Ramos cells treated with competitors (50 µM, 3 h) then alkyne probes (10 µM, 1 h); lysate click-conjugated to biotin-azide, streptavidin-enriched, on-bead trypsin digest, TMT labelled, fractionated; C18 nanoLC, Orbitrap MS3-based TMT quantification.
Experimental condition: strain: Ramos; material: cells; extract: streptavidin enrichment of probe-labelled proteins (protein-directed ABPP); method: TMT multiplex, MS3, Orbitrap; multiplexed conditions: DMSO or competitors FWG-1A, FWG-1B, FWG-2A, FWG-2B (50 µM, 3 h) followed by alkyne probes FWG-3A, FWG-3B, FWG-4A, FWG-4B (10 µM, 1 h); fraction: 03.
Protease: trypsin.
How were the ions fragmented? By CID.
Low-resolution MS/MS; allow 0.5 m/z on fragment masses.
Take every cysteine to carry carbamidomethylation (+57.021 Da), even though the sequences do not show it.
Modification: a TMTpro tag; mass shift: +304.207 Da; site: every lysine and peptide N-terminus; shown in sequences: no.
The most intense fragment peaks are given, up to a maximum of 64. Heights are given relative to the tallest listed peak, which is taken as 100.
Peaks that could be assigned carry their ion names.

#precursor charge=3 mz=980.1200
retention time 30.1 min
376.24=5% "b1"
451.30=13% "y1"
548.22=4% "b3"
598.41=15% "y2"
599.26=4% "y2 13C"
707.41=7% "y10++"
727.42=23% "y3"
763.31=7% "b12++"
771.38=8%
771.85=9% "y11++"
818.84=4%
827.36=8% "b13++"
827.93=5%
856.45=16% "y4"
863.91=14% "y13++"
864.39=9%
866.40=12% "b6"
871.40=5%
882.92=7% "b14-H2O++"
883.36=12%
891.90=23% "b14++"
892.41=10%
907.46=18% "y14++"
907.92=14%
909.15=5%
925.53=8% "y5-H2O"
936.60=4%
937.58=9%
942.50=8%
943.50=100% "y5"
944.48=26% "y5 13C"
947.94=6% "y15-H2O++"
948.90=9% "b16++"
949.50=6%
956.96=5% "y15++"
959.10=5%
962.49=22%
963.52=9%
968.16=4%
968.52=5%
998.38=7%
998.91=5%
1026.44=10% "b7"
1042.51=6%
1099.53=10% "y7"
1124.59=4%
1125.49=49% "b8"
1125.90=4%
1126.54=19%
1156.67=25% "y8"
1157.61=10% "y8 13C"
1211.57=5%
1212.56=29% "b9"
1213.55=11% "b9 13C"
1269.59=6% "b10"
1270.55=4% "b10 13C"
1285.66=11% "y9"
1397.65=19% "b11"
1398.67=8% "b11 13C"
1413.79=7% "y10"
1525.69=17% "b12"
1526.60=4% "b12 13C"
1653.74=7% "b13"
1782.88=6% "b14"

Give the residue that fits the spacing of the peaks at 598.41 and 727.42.
For a gap of 129.01, the match is glutamate (E), with residue mass 129.04.

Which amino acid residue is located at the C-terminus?
The residue is lysine (K).

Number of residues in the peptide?
Peptide length = 22 residues.

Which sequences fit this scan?
1. AGDM(+15.99)GNCVSGQQQEGGVSEEM(+15.99)K	near certain, 99%